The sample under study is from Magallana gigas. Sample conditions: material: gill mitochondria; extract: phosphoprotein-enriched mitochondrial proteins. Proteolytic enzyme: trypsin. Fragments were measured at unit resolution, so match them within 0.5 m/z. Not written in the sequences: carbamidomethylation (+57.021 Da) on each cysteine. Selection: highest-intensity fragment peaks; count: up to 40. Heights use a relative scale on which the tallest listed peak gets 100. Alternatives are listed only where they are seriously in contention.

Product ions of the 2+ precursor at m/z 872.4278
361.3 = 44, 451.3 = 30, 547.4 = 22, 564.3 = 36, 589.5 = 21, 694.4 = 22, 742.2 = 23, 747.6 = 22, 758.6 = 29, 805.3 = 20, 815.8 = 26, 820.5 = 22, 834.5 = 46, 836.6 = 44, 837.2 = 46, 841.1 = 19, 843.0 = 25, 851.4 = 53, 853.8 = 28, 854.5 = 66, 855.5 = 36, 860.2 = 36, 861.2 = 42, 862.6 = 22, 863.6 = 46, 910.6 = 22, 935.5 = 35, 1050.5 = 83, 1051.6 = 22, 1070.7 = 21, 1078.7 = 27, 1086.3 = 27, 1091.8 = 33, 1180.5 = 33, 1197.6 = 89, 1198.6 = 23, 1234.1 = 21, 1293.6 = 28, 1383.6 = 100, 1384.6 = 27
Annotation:
| m/z | ion |
|---|---|
| 451.3 | y3 |
| 564.3 | y4 |
| 834.5 | y7 |
| 935.5 | y8 |
| 1050.5 | y9 |
| 1197.6 | y10 |
| 1383.6 | y11 |
| 742.2 | y12(2+) |
| 361.3 | b3 |
| 694.4 | b5 |
| 910.6 | b7 |
| 1180.5 | b10 |
| 1293.6 | b11 |
| 547.4 | b4 or y4-NH3 |
| 863.6 | precursor-H2O(2+) |
| 1051.6 | y9 13C |
| 1198.6 | y10 13C |
| 1384.6 | y11 13C |
Suggested sequence: NFVWFDTGNVLFER, probability 99%
Modified residues: none
Elemental formula: C83H114N20O22
Matched intensity: 52%
Backbone bonds with an ion: 8 of 13
Order not shown by the fragments: N1-F2, G8-V10, F12-R14